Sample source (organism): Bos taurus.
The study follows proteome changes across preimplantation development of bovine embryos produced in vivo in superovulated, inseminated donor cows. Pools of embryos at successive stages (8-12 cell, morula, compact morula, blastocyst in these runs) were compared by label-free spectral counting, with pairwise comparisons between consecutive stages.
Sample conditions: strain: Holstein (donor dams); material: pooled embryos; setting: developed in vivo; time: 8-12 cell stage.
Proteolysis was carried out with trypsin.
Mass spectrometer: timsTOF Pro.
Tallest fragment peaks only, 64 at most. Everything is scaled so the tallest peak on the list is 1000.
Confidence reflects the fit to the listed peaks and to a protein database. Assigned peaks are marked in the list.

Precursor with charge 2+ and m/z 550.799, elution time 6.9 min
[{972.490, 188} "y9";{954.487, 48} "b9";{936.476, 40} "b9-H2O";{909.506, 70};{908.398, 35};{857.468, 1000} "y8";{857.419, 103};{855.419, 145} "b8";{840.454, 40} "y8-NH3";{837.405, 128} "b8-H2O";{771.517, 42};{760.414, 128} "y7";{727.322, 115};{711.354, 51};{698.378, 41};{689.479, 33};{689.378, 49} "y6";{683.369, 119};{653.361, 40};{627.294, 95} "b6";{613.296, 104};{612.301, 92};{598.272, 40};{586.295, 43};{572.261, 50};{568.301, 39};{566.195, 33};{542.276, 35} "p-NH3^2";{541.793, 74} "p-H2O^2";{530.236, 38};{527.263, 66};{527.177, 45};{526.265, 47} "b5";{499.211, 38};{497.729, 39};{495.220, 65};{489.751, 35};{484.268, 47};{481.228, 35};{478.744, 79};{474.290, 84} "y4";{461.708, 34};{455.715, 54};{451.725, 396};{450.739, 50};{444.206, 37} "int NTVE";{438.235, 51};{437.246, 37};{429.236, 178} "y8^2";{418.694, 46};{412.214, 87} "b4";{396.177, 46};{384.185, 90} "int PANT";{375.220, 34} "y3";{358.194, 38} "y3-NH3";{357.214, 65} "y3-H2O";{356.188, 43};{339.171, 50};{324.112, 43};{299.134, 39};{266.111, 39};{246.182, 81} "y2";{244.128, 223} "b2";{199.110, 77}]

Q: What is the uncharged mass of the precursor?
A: Evaluating 2 × (m/z − 1.00728) gives 1099.583 Da.

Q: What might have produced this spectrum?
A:
1) KDPANTVEVK (confidence 0.99)

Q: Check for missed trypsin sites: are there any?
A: The count is 1, after K1.

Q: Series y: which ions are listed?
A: y2, y3, y4, y6, y7, y8 and y9.

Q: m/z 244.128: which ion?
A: For m/z 244.128, the assignment is b2: the first 2 residues (KD), charge 1+.

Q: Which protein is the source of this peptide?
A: Histone H1.8 (H1-8, Q3HNG7), residues 162 to 171 (other genes whose proteins hold it: 1).